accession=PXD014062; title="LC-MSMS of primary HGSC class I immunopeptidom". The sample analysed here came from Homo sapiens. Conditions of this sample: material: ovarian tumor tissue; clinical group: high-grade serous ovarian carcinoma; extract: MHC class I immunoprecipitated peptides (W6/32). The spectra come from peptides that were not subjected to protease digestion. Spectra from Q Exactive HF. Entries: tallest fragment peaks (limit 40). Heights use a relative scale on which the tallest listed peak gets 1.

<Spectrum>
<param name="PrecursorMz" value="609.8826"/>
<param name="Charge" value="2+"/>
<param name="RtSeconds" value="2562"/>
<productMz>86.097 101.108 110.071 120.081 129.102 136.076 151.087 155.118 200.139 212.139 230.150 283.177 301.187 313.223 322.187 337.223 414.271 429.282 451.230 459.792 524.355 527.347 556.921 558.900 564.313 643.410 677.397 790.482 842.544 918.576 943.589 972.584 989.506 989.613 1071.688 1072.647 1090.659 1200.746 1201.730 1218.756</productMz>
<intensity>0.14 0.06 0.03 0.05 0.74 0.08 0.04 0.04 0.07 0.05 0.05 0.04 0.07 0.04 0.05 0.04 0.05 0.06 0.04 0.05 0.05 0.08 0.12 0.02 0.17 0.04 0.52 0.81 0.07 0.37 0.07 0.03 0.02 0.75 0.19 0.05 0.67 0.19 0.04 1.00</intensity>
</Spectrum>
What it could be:
- KTAKLILERF	99%
Share of listed intensity explained: 75%
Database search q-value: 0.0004
Species: Homo sapiens
Peak annotations: 1218.756 (parent+), 790.482 (y6+), 989.613 (y8+), 1090.659 (y9+), 677.397 (y5+), 918.576 (y7+), 564.313 (y4+), 86.097 (Imm-L/I), 527.347 (b9++), 200.139 (int. AK), 301.187 (b3+), 101.108 (a1+), 429.282 (b4+), 230.150 (b2+), 120.081 (Imm-F), 524.355 (b5-H2O+), 322.187 (y2+), 1072.647 (y9-H2O+), 414.271 (int. TAKL), 459.792 (y7++), 212.139 (b2-H2O+), 451.230 (y3+), 313.223 (int. AKL), 283.177 (b3-H2O+), 972.584 (y8-NH3+)